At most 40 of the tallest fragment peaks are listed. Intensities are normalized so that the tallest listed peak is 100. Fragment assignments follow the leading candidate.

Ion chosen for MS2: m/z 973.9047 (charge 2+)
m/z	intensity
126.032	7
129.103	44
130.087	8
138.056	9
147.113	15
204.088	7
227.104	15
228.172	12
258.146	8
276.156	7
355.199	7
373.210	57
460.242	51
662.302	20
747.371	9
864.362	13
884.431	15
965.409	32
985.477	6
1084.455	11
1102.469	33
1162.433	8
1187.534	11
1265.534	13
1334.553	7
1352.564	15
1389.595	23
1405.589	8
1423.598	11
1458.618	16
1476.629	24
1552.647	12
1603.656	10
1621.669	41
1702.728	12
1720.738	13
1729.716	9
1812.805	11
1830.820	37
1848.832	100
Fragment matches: 129.103 (y1-H2O) | 130.087 (y1-NH3) | 147.113 (y1) | 227.104 (internal PE) | 228.172 (b2) | 258.146 (y2-H2O) | 276.156 (y2) | 355.199 (y3-H2O) | 373.210 (y3) | 460.242 (y4) | 662.302 (y6) | 747.371 (b7-H3PO4) | 864.362 (y8) | 884.431 (b8-H3PO4) | 965.409 (y9) | 985.477 (b9-H3PO4) | 1084.455 (y10-H2O) | 1102.469 (y10) | 1187.534 (b11-H3PO4) | 1265.534 (y11) | 1334.553 (y12-H2O) | 1352.564 (y12) | 1389.595 (b13-H3PO4) | 1405.589 (y13-H2O) | 1423.598 (y13) | 1476.629 (b14-H3PO4) | 1552.647 (y14) | 1621.669 (y15-H3PO4) | 1702.728 (b16-H3PO4) | 1720.738 (y16-H3PO4)
Peptide call: KVS[Phospho]EASYHTSDSDSPEK (99%)
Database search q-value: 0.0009; Organism: Exaiptasia diaphana; Neutral mass: 1945.795 Da; Order not fixed by the main ion series: K1-V2, S10-D11, S12-D13

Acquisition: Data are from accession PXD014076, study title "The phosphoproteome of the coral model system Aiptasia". The sample is from Exaiptasia diaphana. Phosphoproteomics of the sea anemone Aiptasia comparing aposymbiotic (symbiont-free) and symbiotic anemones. Experimental condition: material: whole anemones; extract: TiO2 phosphopeptide enrichment after high pH fractionation. Digestion was done with trypsin. Processing: isotope clusters collapsed and converted to charge 1; other peaks left as measured.